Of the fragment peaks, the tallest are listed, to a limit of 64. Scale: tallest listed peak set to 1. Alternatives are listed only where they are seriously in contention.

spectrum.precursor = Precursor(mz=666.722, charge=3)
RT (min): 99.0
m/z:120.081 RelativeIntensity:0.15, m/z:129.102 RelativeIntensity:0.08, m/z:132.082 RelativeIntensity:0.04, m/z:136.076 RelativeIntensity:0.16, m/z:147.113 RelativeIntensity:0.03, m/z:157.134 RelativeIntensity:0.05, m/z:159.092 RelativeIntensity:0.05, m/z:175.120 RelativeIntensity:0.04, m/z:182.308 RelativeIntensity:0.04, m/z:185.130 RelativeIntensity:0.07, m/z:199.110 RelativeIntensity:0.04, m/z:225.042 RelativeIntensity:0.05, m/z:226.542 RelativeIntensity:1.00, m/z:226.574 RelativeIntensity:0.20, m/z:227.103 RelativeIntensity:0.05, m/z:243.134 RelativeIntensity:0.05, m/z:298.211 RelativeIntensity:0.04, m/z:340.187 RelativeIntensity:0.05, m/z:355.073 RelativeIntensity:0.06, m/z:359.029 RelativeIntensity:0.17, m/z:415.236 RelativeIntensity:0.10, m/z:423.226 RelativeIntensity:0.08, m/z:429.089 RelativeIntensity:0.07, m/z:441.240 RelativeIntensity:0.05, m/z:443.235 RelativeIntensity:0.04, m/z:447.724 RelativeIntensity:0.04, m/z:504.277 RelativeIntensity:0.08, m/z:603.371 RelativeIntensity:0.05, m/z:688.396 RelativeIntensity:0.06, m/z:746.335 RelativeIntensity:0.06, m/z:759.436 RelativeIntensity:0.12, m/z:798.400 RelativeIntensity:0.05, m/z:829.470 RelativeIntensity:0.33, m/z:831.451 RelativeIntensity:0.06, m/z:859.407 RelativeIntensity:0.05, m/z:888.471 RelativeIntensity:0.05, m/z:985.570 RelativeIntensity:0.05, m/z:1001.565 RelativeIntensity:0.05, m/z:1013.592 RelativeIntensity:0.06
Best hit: IAIAQFLVEALPELTIEK, probability 0.90
Elemental formula: C94H156N20O27; Bonds covered: 6 of 17; Source protein: arginine--tRNA ligase (FOMPIDRAFT_1119011, S8FVF7); Residues: 44-61; Observed mass: 1997.144 Da; Order not fixed by the main ion series: I1-A2, A4-E9, A10-L11, P12-E13, L14-E17
Annotated peaks: 829.470 y(7) | 120.081 imm F | 415.236 y(7)++ | 129.102 y(1)-H2O | 185.130 b(2) | 1013.592 y(9) | 603.371 y(5) | 340.187 int(LPE) | 157.134 a(2) | 985.570 b(9) | 298.211 b(3) | 147.113 y(1)
Probably co-isolated: GHFDEVLSLLEAALSLER/3 at m/z 667.02, with 175.120 y(1) | 504.277 y(4) | 688.396 y(6) | 759.436 y(7) | 1001.565 y(9)

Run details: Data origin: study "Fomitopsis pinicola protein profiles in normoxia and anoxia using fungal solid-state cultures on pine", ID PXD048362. Sampled organism(s): Fomitopsis pinicola. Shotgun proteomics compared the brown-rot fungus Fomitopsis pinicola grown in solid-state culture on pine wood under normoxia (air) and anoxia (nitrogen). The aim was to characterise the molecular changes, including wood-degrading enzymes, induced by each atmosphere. Proteins were cut into peptides with trypsin. The mass spectrometer was Orbitrap Exploris 480.